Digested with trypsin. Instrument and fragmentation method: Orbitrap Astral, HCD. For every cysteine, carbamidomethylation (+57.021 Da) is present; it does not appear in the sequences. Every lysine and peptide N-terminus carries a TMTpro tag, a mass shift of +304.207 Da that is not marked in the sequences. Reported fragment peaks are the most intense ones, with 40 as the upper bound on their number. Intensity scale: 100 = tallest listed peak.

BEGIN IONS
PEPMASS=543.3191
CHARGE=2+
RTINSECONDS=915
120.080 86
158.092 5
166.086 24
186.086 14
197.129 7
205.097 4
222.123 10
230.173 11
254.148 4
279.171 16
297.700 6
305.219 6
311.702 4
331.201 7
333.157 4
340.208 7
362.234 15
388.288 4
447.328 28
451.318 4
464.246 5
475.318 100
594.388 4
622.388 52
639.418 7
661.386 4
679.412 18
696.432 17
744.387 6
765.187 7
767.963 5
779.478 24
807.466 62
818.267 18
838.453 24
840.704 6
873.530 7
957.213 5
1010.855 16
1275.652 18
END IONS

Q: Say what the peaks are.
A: 120.080: Imm-F | 158.092: int(GQ-CO) | 166.086: y1 | 186.086: int(GQ) | 205.097: int(FG) | 279.171: y2 | 333.157: int(FGQ) | 362.234: b1 | 447.328: a2 | 464.246: y4 | 475.318: b2 | 594.388: a3 | 622.388: b3 | 661.386: b4-H2O | 679.412: b4 | 779.478: a5 | 807.466: b5

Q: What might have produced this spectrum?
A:
* GLFGQLF [0.99]

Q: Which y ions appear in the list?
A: y1, y2 and y4.

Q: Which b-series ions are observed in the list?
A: b1, b2, b3, b4 and b5.